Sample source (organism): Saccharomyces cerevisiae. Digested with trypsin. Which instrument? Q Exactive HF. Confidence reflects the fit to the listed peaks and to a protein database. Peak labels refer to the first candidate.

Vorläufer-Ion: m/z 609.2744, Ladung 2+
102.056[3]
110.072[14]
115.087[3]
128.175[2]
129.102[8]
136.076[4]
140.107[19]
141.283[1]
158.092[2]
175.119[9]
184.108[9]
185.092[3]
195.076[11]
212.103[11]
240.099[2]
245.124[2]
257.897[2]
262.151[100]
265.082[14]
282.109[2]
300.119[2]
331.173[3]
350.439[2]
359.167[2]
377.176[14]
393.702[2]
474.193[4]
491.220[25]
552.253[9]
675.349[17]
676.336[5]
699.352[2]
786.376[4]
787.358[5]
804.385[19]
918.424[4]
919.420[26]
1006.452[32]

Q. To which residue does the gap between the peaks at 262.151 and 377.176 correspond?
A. The separation is 115.025, consistent with aspartate (D) at residue mass 115.027.

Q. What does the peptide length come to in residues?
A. Residues: 10.

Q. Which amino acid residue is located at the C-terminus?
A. The residue is arginine (R).

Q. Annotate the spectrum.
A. [(175.12, "y(1)"), (262.15, "y(2)"), (377.18, "y(3)"), (491.22, "y(4)"), (675.35, "y(5)"), (804.39, "y(6)"), (919.42, "y(7)"), (1006.45, "y(8)"), (552.25, "y(9)++"), (212.10, "b(2)"), (158.09, "y(1)-NH3"), (245.12, "y(2)-NH3"), (359.17, "y(3)-H2O"), (474.19, "y(4)-NH3"), (786.38, "y(6)-H2O"), (787.36, "y(6)-NH3"), (195.08, "b(2)-NH3"), (282.11, "b(3)-NH3"), (184.11, "a(2)"), (185.09, "int. PS"), (300.12, "int. PSD"), (102.06, "E immonium")]

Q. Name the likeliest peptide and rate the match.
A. NPSDEK(+56.03)NDSR
Estimated confidence: 0.90
Not ruled out: none found

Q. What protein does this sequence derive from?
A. Transposon Ty1-BR Gag polyprotein (TY1A-BR, Q12217), residues 363 to 372; it is shared, with other genes numbering 26.